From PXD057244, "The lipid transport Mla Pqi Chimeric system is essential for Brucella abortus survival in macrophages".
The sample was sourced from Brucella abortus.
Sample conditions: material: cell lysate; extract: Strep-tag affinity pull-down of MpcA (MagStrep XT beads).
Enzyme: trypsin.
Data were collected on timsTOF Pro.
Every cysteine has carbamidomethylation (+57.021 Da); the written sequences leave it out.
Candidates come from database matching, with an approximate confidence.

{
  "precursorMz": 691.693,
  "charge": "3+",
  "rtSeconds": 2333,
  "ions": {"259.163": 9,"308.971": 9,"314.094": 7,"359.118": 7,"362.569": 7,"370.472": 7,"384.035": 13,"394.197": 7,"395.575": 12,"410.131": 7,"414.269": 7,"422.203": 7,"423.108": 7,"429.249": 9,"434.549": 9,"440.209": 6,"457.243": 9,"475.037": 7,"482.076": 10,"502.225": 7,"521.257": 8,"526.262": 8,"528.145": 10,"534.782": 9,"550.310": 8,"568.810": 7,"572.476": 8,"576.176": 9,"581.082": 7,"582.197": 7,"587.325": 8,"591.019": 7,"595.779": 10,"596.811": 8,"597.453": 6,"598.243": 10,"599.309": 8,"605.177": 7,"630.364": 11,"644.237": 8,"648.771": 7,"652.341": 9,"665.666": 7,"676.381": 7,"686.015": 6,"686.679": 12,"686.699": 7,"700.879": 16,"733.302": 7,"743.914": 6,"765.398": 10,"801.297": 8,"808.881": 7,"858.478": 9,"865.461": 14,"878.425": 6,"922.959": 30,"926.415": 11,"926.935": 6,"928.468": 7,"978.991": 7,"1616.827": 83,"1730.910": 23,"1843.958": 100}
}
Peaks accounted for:
630.364 y5
858.478 y7 +ID
550.310 y9^2 +QI
700.879 y12^2 +ETA
765.398 y13^2 +E
1616.827 y14 +S
865.461 y15^2 +I
1843.958 y16 +N
457.243 b4
440.209 b4-NH3
526.262 b5-H2O
429.249 a4
686.015 precursor-NH3^3
Call: TQNISEETAQIIDAEVRR
ID confidence: fairly confident
Calculated mass: 2072.0498 Da; Bonds covered: 8 of 17; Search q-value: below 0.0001; Species: Brucella abortus; Order not fixed by the main ion series: T1-Q2, E7-A9, Q10-I11, I12-D13, A14-R18